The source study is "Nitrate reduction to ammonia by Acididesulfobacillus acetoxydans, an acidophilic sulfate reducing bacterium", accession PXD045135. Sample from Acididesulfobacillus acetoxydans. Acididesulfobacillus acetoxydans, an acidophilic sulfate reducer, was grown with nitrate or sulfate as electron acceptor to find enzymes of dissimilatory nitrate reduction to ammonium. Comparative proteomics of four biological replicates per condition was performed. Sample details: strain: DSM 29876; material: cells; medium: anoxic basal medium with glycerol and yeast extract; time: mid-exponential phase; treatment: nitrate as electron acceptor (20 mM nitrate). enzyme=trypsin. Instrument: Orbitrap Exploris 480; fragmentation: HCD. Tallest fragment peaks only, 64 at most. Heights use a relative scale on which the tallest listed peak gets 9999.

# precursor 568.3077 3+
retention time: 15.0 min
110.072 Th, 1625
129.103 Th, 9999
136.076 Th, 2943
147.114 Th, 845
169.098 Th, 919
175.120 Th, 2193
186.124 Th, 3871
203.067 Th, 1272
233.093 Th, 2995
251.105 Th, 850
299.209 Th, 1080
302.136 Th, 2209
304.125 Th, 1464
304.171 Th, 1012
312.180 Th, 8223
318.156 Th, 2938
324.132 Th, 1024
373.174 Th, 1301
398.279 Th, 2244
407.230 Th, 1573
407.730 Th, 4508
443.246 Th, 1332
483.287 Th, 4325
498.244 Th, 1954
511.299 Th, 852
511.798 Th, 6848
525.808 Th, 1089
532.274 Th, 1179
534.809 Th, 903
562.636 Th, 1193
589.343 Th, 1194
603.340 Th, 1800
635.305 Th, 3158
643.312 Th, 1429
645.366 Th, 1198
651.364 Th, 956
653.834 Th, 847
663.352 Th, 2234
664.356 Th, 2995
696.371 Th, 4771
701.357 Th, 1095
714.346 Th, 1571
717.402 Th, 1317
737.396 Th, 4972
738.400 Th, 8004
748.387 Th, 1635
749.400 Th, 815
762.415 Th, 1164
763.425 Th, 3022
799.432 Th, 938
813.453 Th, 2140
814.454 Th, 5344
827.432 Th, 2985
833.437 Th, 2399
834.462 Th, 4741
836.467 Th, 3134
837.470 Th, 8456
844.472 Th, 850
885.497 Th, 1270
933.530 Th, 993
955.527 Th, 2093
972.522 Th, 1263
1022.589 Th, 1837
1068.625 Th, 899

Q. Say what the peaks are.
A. 175.120 y1 +R; 312.180 y2 +H; 498.244 y4 +AD; 635.305 y5 +H; 318.156 y5(2+); 748.387 y6 +L; 643.312 b5; 714.346 b6 +A; 827.432 b7 +L; 955.527 b8 +K; 534.809 b9(2+) +L; 603.340 b10(2+) +H; 696.371 b12(2+) +AD; 525.808 b9-H2O(2+); 799.432 a7; 562.636 precursor-NH3(3+); 324.132 internal-HAD; 110.072 immonium H

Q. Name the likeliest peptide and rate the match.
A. [Acetyl]-SLREDALKLHADHR
Confidence in the match: very strong, 99%
Probably co-isolated: IGKVSNTFLR/2 at m/z 567.84, with 299.209 b3; 398.279 b4; 737.396 y6; 836.467 y7